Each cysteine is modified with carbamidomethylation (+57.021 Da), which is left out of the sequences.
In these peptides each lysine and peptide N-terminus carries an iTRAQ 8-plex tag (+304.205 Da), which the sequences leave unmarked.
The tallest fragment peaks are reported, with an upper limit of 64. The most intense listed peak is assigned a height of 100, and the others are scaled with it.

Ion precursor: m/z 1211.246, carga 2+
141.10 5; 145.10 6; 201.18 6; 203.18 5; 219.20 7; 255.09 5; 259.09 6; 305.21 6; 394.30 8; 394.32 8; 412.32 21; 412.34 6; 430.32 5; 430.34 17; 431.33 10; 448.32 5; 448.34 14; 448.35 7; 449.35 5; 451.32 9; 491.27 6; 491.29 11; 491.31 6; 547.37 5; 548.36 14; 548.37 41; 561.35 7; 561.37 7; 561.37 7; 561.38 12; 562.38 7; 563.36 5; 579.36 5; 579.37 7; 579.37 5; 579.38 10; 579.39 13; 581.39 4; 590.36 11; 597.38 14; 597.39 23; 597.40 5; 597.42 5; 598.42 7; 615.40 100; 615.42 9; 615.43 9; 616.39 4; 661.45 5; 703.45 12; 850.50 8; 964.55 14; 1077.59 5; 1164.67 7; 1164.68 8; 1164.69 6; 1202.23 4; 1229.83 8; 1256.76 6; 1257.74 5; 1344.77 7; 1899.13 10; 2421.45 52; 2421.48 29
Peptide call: WVLFNLSPELSLGLPK
Probability: 0.99
Alternative assignments: none in contention
Modifications: only the fixed ones
Chemical formula: C102[13C]14H185N25[15N]2O28
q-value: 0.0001
Precursor neutral mass: 2420.477 Da
Interpreted peaks:
cleaved tag 305.21
y1 451.32
b1 491.29
y2 548.37
a2 562.38
b2 590.36
y3 661.45
b3 703.45
b4 850.50
b5 964.55
b7 1164.67
precursor-H2O(2+) 1202.23

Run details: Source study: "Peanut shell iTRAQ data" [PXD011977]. Source species: Arachis hypogaea. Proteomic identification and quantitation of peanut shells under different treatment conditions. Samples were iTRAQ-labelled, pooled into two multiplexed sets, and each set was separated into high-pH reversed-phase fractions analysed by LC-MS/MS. Sample conditions: run type: fraction series; material: shell; extract: high-pH reversed-phase peptide fraction; itraq channels: mixed treatment conditions. The digest was prepared with trypsin. The measurements were made on TripleTOF 5600.